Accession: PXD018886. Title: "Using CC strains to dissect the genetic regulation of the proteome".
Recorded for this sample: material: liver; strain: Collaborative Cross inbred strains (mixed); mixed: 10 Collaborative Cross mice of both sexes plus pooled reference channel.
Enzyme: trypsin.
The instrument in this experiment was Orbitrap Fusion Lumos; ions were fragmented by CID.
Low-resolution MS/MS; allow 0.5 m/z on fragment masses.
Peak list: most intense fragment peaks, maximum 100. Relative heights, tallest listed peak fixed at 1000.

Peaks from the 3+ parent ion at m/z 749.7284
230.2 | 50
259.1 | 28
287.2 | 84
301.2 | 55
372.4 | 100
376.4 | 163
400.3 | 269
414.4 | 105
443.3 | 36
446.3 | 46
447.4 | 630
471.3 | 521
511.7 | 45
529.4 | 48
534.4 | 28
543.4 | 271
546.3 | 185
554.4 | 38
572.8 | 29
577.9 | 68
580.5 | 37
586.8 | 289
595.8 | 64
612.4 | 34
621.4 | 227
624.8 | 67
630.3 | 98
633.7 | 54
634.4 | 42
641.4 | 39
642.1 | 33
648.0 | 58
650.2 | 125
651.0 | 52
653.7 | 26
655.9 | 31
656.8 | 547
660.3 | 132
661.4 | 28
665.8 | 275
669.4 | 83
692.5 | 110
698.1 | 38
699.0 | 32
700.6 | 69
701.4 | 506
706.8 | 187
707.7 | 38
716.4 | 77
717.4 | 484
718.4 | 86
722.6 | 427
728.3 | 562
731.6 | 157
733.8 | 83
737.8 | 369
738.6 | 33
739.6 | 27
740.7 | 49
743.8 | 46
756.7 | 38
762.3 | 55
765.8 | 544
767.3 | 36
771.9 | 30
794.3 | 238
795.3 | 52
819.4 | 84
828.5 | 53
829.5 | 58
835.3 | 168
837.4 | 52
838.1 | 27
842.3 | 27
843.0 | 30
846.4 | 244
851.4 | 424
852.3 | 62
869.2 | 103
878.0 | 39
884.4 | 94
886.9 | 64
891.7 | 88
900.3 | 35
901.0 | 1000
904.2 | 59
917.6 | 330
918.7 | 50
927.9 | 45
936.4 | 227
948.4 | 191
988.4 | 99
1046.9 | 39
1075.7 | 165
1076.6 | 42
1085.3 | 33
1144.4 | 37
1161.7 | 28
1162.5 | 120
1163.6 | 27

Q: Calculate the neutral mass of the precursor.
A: By the relation M = (m/z − 1.00728) × 3, M is 2246.163 Da.

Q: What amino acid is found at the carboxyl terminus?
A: It is lysine (K).

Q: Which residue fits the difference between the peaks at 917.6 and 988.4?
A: The residue matching the gap of 70.8 is alanine (A), residue mass 71.0.

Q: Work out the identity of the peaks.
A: y2+ 447.4 | b7++ 543.4 | y3+ 546.3 | b8++ 586.8 | b9-H2O++ 621.4 | b9++ or y16+++ 630.3 | y11++ 650.2 | b10-H2O++ 656.8 | y4+ 660.3 | y4+ 13C 661.4 | b10++ 665.8 | b11-H2O++ 692.5 | b11++ 701.4 | y12++ 706.8 | y5+ 717.4 | y5+ 13C 718.4 | b12++ 765.8 | b13++ 794.3 | b5+ 835.3 | y6+ 846.4 | b14++ 851.4 | b15++ 901.0 | y7+ 917.6 | y7+ 13C 918.7 | b6+ 948.4 | y8+ 988.4 | y9+ 1075.7 | y9+ 13C 1076.6 | y10+ 1162.5 | y10+ 13C 1163.6

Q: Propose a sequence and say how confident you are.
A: [+229.1629]-EM[+15.9949]ISELHSSAAEGNVAK[+229.1629], probability 0.99

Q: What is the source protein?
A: NAD-capped RNA hydrolase NUDT12 (Nudt12, Q9DCN1), residues 11 to 27.

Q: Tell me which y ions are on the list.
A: y2, y3, y4, y5, y6, y7, y8, y9, y10, y11 and y12.